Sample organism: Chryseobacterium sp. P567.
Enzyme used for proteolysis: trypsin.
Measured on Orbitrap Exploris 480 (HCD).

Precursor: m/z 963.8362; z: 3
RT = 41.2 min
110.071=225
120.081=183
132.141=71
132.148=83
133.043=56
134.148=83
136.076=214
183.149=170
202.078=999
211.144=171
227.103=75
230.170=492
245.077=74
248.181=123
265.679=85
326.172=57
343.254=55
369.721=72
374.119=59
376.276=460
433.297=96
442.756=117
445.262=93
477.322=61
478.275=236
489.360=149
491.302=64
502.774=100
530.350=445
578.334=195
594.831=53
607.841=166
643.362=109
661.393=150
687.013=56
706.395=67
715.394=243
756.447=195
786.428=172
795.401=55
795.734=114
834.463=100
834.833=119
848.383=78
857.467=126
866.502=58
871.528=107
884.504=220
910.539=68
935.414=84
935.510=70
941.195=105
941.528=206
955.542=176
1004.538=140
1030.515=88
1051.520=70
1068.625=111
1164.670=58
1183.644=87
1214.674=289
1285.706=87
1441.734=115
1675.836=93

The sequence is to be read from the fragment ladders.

At charge 3+, a precursor m/z of 963.8362 gives a neutral mass of 2888.487 Da.

y ladder (C-terminus first), start = water + proton (19.018):
y1 376.276: +357.258 = K(+229.16)
y2 491.302: +115.026 = D
y3 578.334: +87.032 = S
y4 715.394: +137.060 = H
y5 786.428: +71.034 = A
y6 857.467: +71.039 = A
y7 1004.538: +147.071 = F
y9 1214.674: +210.136 = maybe L/I + P; order not shown
y10 1285.706: +71.032 = A
MH+ exceeds the last y ion by 1603.79, corresponding to a stretch of undetermined residues

b ions in order from the N-terminus, measured from a proton (1.007):
b2 445.262: +444.255 = maybe N + T, or Q + S, after taking off the terminal +229.16; order not shown
b4 643.362: +198.100 = maybe P + T; order not shown
b5 756.447: +113.085 = L/I
b6 884.504: +128.057 = Q
b7 955.542: +71.038 = A
b8 1068.625: +113.083 = L/I
b9 1183.644: +115.019 = D
b11 1441.734: +258.090 = perhaps E + E
b13 1675.836: +234.102 = maybe A + Y, or F + S, or H + P; order not shown

From b 1441.734, y 1285.706 and the neutral mass: 163.06 = Y

Result: [444.255 Da][198.100 Da]LQALD[258.090 Da]YA[210.136 Da]FAAHSDK[TMT6plex], incomplete where a mass is shown. Read L as L or I.

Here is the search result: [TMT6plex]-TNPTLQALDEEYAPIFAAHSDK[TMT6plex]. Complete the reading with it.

444.255: [TMT6plex]-TN, 444.254 by calculation
198.100: PT, 198.100 by calculation
258.090: EE, 258.085 by calculation
210.136: PI, 210.137 by calculation
Peptide mass: 2888.496 Da (calculated).

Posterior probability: 99%
Marked peaks:
whole tag 230.170
y1 376.276
y9 1214.674
y4 715.394
imm. H 110.071
b6 884.504
imm. Y 136.076
y3 578.334
b5 756.447
imm. F 120.081
b7 955.542
y5 786.428
int(PI) 211.144
int(PI-CO) 183.149
y9++ 607.841
y7 1004.538
y6 857.467
b11 1441.734
b8 1068.625
b4 643.362
y7++ 502.774
b2 445.262
b13 1675.836
b9 1183.644
y10 1285.706
int(DE) 245.077
y2 491.302
int(DEE) 374.119
b6-H2O 866.502